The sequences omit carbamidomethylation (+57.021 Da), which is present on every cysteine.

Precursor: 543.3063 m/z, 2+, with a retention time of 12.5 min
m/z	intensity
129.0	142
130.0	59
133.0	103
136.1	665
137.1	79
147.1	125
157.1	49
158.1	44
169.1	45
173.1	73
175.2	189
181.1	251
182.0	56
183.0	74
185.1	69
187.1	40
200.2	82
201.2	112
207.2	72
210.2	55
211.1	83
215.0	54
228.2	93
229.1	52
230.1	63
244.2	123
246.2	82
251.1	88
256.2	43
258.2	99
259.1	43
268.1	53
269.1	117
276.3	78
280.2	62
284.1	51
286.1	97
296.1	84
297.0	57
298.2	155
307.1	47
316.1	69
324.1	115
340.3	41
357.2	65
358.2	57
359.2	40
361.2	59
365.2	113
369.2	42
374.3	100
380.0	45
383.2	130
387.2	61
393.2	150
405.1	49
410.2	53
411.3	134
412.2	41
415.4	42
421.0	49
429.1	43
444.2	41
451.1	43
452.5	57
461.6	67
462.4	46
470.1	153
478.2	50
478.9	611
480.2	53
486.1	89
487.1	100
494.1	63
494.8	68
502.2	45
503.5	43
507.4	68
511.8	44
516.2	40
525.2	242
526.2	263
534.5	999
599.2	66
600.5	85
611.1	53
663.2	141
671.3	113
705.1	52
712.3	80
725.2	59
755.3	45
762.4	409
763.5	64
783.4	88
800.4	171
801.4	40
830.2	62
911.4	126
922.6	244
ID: EREALLAQR (confident)
Molecular formula: C45H80N16O15
Calculated monoisotopic mass: 1084.5989 Da
Explained intensity: 33%
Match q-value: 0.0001
Protein match: A-kinase anchor protein 13 (AKAP13, Q12802)
Protein's organism: Homo sapiens
Ions assigned:
157.1	y1-H2O
175.2	y1
244.2	y4++
258.2	a2
268.1	b2-H2O
269.1	b2-NH3
286.1	b2
374.3	y3
387.2	a3
478.9	y8++
486.1	b4
487.1	y4
534.5	precursor-H2O++
599.2	b5
600.5	y5
671.3	y6
712.3	b6
783.4	b7
800.4	y7
801.4	y7 iso1
911.4	b8

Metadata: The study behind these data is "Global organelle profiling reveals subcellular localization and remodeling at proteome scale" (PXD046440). Organisms in this study: Homo sapiens and Human coronavirus OC43. Conditions of this sample: strain: HEK293; material: cells. For digestion, trypsin was used. Spectra from Orbitrap Fusion Lumos, fragmentation method HCD. Fragment masses are of low resolution, good to about 0.5 m/z.